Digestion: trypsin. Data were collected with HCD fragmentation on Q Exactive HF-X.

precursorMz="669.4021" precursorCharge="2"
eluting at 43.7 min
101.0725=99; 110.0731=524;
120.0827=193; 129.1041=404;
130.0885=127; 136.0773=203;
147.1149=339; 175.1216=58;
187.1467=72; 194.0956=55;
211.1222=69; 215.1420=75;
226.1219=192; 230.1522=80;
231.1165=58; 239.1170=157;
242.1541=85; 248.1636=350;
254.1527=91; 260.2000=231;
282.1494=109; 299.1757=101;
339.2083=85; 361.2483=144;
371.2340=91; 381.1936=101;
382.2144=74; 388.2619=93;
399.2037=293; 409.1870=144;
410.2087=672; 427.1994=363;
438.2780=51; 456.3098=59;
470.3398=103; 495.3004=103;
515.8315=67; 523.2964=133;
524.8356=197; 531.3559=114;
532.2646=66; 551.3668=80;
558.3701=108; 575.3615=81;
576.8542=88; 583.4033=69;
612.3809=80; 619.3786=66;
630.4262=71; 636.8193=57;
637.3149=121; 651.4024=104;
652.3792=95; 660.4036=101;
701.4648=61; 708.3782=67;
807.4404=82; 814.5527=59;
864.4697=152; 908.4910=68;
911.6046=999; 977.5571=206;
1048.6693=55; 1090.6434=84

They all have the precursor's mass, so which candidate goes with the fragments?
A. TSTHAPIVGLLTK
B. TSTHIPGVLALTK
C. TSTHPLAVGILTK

C.

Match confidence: near certain, 99%
Fragment matches:
147.11 y1
248.16 y2
361.25 y3
531.36 y5
630.43 y6
701.46 y7
814.55 y8
911.60 y9
456.31 y9^2
1048.67 y10
524.84 y10^2
575.36 y11^2
427.20 b4
708.38 b7
807.44 b8
864.47 b9
977.56 b10
1090.64 b11
129.10 y1-H2O
130.09 y1-NH3
230.15 y2-H2O
515.83 y10-H2O^2
409.19 b4-H2O
399.20 a4
660.40 prec-H2O^2
187.15 LT-CO internal
211.12 TH-CO internal
215.14 LT internal
239.12 TH internal
438.28 PLAVG internal
551.37 PLAVGI internal
110.07 imm H